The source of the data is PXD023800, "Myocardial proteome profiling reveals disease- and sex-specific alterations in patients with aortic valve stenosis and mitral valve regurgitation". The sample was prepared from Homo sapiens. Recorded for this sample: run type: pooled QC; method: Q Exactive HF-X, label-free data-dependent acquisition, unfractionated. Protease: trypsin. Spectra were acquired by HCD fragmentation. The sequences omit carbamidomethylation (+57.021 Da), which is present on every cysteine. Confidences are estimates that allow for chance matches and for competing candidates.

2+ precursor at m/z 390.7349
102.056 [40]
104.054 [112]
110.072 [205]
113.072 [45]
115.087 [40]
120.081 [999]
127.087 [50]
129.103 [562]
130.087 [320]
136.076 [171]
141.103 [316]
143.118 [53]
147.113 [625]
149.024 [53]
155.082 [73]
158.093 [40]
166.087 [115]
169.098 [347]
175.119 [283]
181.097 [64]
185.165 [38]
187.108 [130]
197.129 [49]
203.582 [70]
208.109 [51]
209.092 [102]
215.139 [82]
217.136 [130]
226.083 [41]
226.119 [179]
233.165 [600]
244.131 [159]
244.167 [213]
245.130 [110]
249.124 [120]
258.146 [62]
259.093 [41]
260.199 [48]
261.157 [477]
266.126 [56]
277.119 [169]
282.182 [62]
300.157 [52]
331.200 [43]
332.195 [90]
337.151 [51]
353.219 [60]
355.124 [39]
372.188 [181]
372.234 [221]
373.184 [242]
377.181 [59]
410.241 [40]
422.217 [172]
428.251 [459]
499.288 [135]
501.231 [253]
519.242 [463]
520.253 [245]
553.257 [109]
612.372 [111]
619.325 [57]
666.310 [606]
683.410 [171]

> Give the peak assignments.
[(147.113, "y(1) +K"), (331.200, "y(3) +PS"), (428.251, "y(4) +P"), (499.288, "y(5) +A"), (612.372, "y(6) +I"), (683.410, "y(7) +A"), (169.098, "b(2) +PA"), (282.182, "b(3) +I"), (353.219, "b(4) +A"), (129.103, "y(1)-H2O"), (130.087, "y(1)-NH3"), (410.241, "y(4)-H2O"), (141.103, "a(2)")]

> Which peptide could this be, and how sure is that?
PAIAPPSK
Confidence: 99%

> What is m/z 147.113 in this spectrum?
The signal at m/z 147.113 is annotated y(1): the last residue (K), charge 1+.

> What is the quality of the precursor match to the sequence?
We calculate m/z 390.7343, so the error is +1.4 ppm.

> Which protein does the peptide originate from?
Cardiomyopathy-associated protein 5 (CMYA5, Q8N3K9), residues 2349 to 2356.

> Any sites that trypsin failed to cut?
There are none.